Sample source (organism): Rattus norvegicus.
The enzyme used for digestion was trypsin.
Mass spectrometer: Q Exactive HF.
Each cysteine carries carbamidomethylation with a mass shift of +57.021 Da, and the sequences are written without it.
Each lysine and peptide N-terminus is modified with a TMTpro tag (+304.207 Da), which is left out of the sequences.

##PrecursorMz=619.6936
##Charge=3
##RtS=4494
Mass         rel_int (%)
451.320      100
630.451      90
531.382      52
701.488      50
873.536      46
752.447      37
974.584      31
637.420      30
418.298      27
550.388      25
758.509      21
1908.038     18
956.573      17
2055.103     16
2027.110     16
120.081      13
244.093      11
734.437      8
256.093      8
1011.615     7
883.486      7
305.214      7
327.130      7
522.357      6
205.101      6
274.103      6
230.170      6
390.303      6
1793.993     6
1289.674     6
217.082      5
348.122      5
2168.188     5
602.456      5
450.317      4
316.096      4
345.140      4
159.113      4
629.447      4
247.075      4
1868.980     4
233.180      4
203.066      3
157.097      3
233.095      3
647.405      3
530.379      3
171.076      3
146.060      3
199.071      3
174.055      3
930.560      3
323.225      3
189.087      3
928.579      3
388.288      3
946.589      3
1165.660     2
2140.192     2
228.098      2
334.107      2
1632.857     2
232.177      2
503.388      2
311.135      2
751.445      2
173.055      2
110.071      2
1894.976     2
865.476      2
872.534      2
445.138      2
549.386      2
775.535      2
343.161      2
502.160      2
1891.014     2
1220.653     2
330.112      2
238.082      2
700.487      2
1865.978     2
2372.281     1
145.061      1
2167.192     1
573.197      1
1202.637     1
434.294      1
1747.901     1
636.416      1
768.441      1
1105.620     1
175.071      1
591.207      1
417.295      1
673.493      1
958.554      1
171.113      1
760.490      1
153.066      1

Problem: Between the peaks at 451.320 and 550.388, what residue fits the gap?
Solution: gap=99.068; residue=valine (V); residue mass=99.068

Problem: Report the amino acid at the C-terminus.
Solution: K, lysine.

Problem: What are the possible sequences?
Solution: ILVAGDTMDSVK 99%

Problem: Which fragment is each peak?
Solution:
y1 451.32
y2 550.39
y3 637.42
y4 752.45
y5 883.49
b1 418.30
b2 531.38
b3 630.45
b4 701.49
b5 758.51
b6 873.54
b7 974.58
b8 1105.62
b9 1220.65
y1-NH3 434.29
y4-H2O 734.44
y5-H2O 865.48
b7-H2O 956.57
b9-H2O 1202.64
b10-H2O 1289.67
a1 390.30
a2 503.39
a3 602.46
a4 673.49
a7 946.59
int GD-CO 145.06
int VA 171.11
int GD 173.06
int DS-CO 175.07
int DT-CO 189.09
int DT-H2O 199.07
int DS 203.07
int TM-CO 205.10
int DT 217.08
int TM 233.10
int AGD 244.09
int MD 247.08
int GDT-H2O 256.09
int GDT 274.10
int MDS-H2O 316.10
int DTM-H2O 330.11
int MDS 334.11
int VAGD 343.16
int AGDT 345.14
int DTM 348.12
tag ion 305.21

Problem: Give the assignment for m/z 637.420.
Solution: Ion y3 is the peak at m/z 637.420: the last 3 residues (SVK), charge 1+.

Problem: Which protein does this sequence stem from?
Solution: AP-2 complex subunit alpha-2 (Ap2a2, P18484), residues 154 to 165.

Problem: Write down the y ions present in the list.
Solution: y1, y2, y3, y4 and y5.

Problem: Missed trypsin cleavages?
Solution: None present.